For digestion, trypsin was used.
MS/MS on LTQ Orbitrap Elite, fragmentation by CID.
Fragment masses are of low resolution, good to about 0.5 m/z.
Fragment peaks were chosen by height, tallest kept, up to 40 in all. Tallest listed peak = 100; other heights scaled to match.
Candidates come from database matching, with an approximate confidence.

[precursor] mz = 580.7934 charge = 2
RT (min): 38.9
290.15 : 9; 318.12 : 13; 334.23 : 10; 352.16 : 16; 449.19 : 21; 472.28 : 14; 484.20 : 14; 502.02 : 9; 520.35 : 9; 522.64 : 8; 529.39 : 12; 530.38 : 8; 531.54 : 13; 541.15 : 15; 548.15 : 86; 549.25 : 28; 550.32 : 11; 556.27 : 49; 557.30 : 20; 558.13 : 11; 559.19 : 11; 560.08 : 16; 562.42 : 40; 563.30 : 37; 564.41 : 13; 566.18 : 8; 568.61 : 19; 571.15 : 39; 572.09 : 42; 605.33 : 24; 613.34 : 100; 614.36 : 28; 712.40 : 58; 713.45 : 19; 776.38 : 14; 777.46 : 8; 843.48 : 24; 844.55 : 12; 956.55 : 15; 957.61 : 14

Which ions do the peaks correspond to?
a3+ 290.15; b3+ 318.12; b4+ 449.19; a5+ 520.35; b5+ 548.15; b5+ 13C 549.25; y6+ 556.27; y6+ 13C 557.30; precursor-H2O++ 572.09; b6+ 605.33; y7+ 613.34; y7+ 13C 614.36; y8+ 712.40; y8+ 13C 713.45; y9+ 843.48; y9+ 13C 844.55; y10+ 956.55

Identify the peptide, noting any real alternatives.
1. GM[Oxidation]LMVGPPGTGK [firm]

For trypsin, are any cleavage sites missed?
Missed cleavages: none.

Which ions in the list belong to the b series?
b3, b4, b5 and b6.

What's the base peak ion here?
At m/z 613.34: y7+, corresponding to the last 7 residues (GPPGTGK), charge 1+.

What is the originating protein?
ATP-dependent zinc metalloprotease FtsH (ftsH, A0A9P3YRT0), residues 198 to 209 (not unique: other genes encoding it, 2).